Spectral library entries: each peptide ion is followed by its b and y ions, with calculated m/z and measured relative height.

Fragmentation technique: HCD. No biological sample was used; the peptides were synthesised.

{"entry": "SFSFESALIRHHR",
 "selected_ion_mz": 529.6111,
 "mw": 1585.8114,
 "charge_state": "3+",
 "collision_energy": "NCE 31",
 "Mz": [175.119, 225.122, 235.108, 303.173, 312.178, 322.140, 359.715, 416.257, 449.237, 451.775, 495.291, 559.812, 605.338, 633.347, 676.863, 750.397, 831.506],
 "intensity": [6, 1, 11, 1, 1, 2, 1, 1, 2, 1, 10, 15, 1, 20, 100, 2, 1],
 "label": ["y1", "y3^2", "b2", "y4^2", "y2", "b3", "y5^2", "y6^2", "y3", "y7^2", "y8^2", "y9^2", "y4", "y10^2", "y11^2", "y12^2", "y6"]}

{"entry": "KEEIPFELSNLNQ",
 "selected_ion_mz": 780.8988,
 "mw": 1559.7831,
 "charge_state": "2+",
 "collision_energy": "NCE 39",
 "Mz": [147.076, 258.145, 261.119, 387.187, 437.221, 500.271, 537.279, 575.278, 597.324, 744.393, 873.435, 986.519, 1073.551, 1187.594],
 "intensity": [100, 52, 84, 44, 5, 93, 2, 6, 10, 24, 49, 12, 7, 13],
 "label": ["y1", "b2", "y2", "b3", "b7^2", "b4", "b9^2", "y5", "b5", "b6", "b7", "b8", "b9", "b10"]}

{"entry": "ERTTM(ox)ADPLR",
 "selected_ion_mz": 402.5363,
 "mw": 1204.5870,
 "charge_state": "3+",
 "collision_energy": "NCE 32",
 "Mz": [175.119, 193.132, 194.103, 244.627, 250.645, 286.151, 288.203, 318.145, 353.663, 359.681, 385.256, 387.199, 488.246, 500.283, 538.779, 571.320, 635.282, 706.319, 718.355, 821.346],
 "intensity": [22, 8, 1, 1, 1, 4, 7, 2, 1, 1, 100, 2, 16, 7, 1, 8, 9, 2, 1, 1],
 "label": ["y1", "y3^2", "b3^2", "b4^2", "y4^2", "b2", "y2", "b5^2", "b6^2", "y6^2", "y3", "b3", "b4", "y4", "y9^2", "y5", "b5", "b6", "y6", "b7"]}

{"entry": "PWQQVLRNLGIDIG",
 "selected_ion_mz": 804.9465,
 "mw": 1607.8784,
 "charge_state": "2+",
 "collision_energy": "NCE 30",
 "Mz": [189.123, 284.139, 412.198, 511.780, 540.257, 596.833, 639.325, 710.888, 857.484, 908.510, 970.568, 1022.553, 1135.637, 1192.659, 1197.695, 1305.743, 1325.754, 1420.770],
 "intensity": [22, 63, 26, 18, 26, 28, 18, 100, 11, 12, 26, 12, 20, 21, 18, 15, 29, 20],
 "label": ["y2", "b2", "b3", "b8^2", "b4", "b10^2", "b5", "b12^2", "y8", "b7", "y9", "b8", "b9", "b10", "y11", "b11", "y12", "b12"]}

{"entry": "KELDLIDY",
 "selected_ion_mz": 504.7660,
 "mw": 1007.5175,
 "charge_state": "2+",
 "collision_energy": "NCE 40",
 "Mz": [182.081, 258.145, 297.108, 371.229, 410.192, 486.256, 599.340, 712.424, 827.451],
 "intensity": [100, 14, 46, 28, 1, 28, 36, 5, 4],
 "label": ["y1", "b2", "y2", "b3", "y3", "b4", "b5", "b6", "b7"]}

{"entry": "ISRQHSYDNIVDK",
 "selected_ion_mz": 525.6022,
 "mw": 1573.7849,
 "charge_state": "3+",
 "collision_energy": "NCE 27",
 "Mz": [147.113, 201.123, 262.140, 311.675, 355.191, 357.224, 361.208, 433.716, 436.722, 474.292, 477.232, 485.283, 494.236, 545.762, 551.257, 588.335, 607.799, 622.342, 657.333, 687.842, 703.362, 709.374, 714.847, 731.358, 866.425, 872.437, 953.457, 987.464, 1101.507, 1214.591],
 "intensity": [38, 2, 60, 53, 76, 1, 21, 2, 18, 3, 13, 6, 35, 3, 100, 21, 83, 36, 23, 10, 42, 6, 55, 65, 48, 1, 36, 4, 3, 1],
 "label": ["y1", "b2", "y2", "b5^2", "b6^2", "b3", "y3", "y7^2", "b7^2", "y4", "y8^2", "b4", "b8^2", "y9^2", "b9^2", "y5", "b10^2", "b5", "b11^2", "y11^2", "y6", "b6", "b12^2", "y12^2", "y7", "b7", "y8", "b8", "b9", "b10"]}

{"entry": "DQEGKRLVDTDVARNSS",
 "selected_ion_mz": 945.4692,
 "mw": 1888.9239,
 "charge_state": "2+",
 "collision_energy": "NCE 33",
 "Mz": [106.050, 244.093, 373.135, 463.226, 534.263, 629.307, 633.331, 666.847, 714.353, 714.360, 730.894, 748.358, 759.405, 792.410, 823.926, 827.437, 849.406, 887.956, 892.948, 926.505, 964.433, 1041.532, 1063.501, 1142.580, 1176.585, 1257.607, 1427.713],
 "intensity": [1, 6, 3, 3, 3, 5, 55, 3, 6, 6, 3, 3, 26, 12, 3, 2, 58, 100, 6, 11, 6, 40, 5, 5, 7, 21, 1],
 "label": ["y1", "b2", "b3", "y4", "y5", "b11^2", "y6", "y12^2", "b6", "b13^2", "y13^2", "y7", "y14^2", "b14^2", "y15^2", "b7", "y8", "y16^2", "b16^2", "b8", "y9", "b9", "y10", "b10", "y11", "b11", "b13"]}

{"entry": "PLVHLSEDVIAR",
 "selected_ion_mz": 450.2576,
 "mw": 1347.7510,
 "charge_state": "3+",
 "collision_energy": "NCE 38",
 "Mz": [175.119, 180.124, 211.144, 224.139, 246.156, 280.681, 310.213, 324.197, 359.240, 388.719, 446.232, 447.271, 458.309, 520.280, 560.355, 573.336, 647.388, 702.378, 789.410, 891.457, 902.494, 1039.553],
 "intensity": [77, 1, 42, 21, 56, 8, 18, 16, 94, 3, 8, 69, 93, 28, 12, 61, 4, 36, 100, 13, 48, 8],
 "label": ["y1", "y3^2", "b2", "b4^2", "y2", "b5^2", "b3", "b6^2", "y3", "b7^2", "b8^2", "b4", "y4", "y9^2", "b5", "y5", "b6", "y6", "y7", "b8", "y8", "y9"]}